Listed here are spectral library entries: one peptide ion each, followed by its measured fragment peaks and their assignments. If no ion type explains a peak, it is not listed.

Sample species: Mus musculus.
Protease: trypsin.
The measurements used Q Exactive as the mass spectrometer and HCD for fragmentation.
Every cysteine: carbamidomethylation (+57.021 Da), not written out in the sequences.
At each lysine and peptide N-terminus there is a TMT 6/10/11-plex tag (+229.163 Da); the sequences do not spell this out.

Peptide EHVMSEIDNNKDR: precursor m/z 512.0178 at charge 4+
102.055(6) "immonium E";
104.053(16) "immonium M";
110.071(37) "immonium H";
112.087(5) "immonium R-NH3";
158.092(5) "y1-NH3";
175.119(41) "y1";
189.087(4) "internal SE-CO";
201.069(3) "internal MS-H2O";
217.082(8) "internal SE";
219.079(3) "internal MS";
230.170(27) "tag ion";
248.639(28) "b2 2+";
298.173(10) "b3 2+";
330.111(3) "internal MSE-H2O";
331.217(8) "a1";
348.121(2) "internal MSE";
359.212(46) "b1";
398.203(3) "b5-H2O 2+";
429.735(4) "y5-NH3 2+";
438.248(33) "y5 2+";
468.276(22) "a2";
495.761(6) "y6 2+";
496.271(100) "b2";
552.303(12) "y7 2+";
567.345(4) "a3";
595.340(13) "b3";
607.819(4) "y8-H2O 2+";
616.824(6) "y8 2+";
660.341(34) "y9 2+";
701.380(3) "internal DNNK";
716.855(2) "y10-H2O 2+";
717.356(3) "y10-H2O 2+ iso1";
725.860(21) "y10 2+";
990.514(3) "y6"
Assignment confidence: very strong, 99%

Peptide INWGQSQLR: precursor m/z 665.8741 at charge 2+
101.071(12) "immonium Q";
112.087(6) "immonium R-NH3";
158.092(15) "y1-NH3";
159.092(3) "immonium W";
175.119(50) "y1";
186.087(4) "internal GQ";
216.097(8) "internal QS";
230.170(100) "tag ion";
271.176(10) "y2-NH3";
273.134(5) "internal NW-CO";
288.203(5) "y2";
301.129(7) "internal NW";
315.259(29) "a1";
343.254(26) "b1";
416.261(4) "y3";
457.297(25) "b2";
503.293(5) "y4";
615.380(11) "a3";
643.375(14) "b3";
656.868(4) "precursor-H2O 2+";
657.360(8) "precursor-NH3 2+";
688.372(14) "y6";
700.400(25) "b4";
800.461(7) "a5";
828.455(18) "b5";
874.451(13) "y7";
897.477(4) "b6-H2O";
915.487(11) "b6";
971.468(7) "y8-NH3";
988.494(37) "y8";
1015.551(4) "a7";
1025.535(3) "b7-H2O";
1043.546(13) "b7"
Assignment confidence: very strong, 99%

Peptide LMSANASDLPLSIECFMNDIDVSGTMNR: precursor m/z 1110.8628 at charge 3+
104.053(4) "immonium M";
120.081(8) "immonium F";
133.043(5) "immonium C(cam)";
158.092(4) "y1-NH3";
173.128(8) "internal LS-CO";
175.119(16) "y1";
183.149(19) "internal LP-CO";
201.123(10) "internal LS";
211.144(15) "internal LP";
230.077(3) "internal ND";
230.170(8) "tag ion";
272.069(4) "internal EC-H2O";
272.135(8) "y2-NH3";
280.111(8) "internal CF-CO";
280.165(45) "internal PLS-H2O";
289.161(7) "y2";
290.080(6) "internal EC";
298.175(18) "internal PLS";
308.105(6) "internal CF";
315.259(3) "a1";
343.253(11) "b1";
361.117(4) "internal MND";
419.137(5) "internal ECF-H2O";
420.201(8) "y3";
437.148(4) "internal ECF";
474.294(13) "b2";
521.249(4) "y4";
540.301(6) "internal PLSIE";
561.325(11) "b3";
578.270(16) "y5";
632.362(15) "b4";
665.302(40) "y6";
746.407(25) "b5";
764.370(31) "y7";
817.442(14) "b6";
879.397(21) "y8";
904.474(8) "b7";
992.480(17) "y9";
1001.489(5) "b8-H2O";
1002.477(6) "b8-NH3";
1019.501(100) "b8";
1104.591(6) "a9";
1107.507(8) "y10";
1115.561(3) "b9-NH3";
1132.584(65) "b9";
1204.524(3) "y11-NH3";
1221.550(14) "y11";
1342.723(5) "b11";
1352.591(10) "y12";
1411.742(5) "b12-H2O";
1499.659(6) "y13";
1659.690(5) "y14";
1788.728(4) "y15"
Assignment confidence: very strong, 99%

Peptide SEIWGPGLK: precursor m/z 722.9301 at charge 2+
159.091(4) "immonium W";
230.170(96) "tag ion";
289.207(8) "a1";
317.202(20) "b1";
376.275(53) "y1";
418.249(22) "a2";
428.234(5) "b2-H2O";
446.244(100) "b2";
489.359(11) "y2";
531.333(22) "a3";
546.380(7) "y3";
559.328(51) "b3";
643.433(53) "y4";
700.454(67) "y5";
713.927(4) "precursor-H2O 2+";
717.412(14) "a4";
745.406(29) "b4";
802.428(27) "b5";
886.533(36) "y6";
956.502(10) "b7";
999.617(10) "y7";
1041.592(5) "a8";
1069.587(8) "b8";
1128.663(4) "y8"
Assignment confidence: very strong, 99%

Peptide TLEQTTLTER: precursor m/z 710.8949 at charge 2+
102.055(15) "immonium E";
112.087(11) "immonium R-NH3";
158.092(14) "y1-NH3";
175.119(100) "y1";
230.170(77) "tag ion";
287.134(9) "y2-NH3";
303.222(18) "a1";
331.217(35) "b1";
388.182(10) "y3-NH3";
444.301(23) "b2";
573.344(37) "b3";
701.402(25) "b4";
701.890(22) "precursor-H2O 2+";
802.450(20) "b5";
848.446(25) "y7";
885.487(19) "b6-H2O";
903.497(24) "b6";
977.487(19) "y8";
1016.577(9) "b7";
1090.572(25) "y9"
Assignment confidence: very strong, 99%

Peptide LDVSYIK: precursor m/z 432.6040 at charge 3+
136.076(100) "immonium Y";
230.170(27) "tag ion";
315.259(5) "a1";
343.254(10) "b1";
359.248(3) "y1-NH3";
376.275(81) "y1";
458.280(65) "b2";
489.359(29) "y2";
529.354(5) "a3";
557.349(17) "b3";
616.386(6) "a4";
626.370(19) "b4-H2O";
644.380(21) "b4";
652.422(6) "y3";
779.449(5) "a5";
789.432(2) "b5-H2O";
807.443(2) "b5"
Assignment confidence: very strong, 98%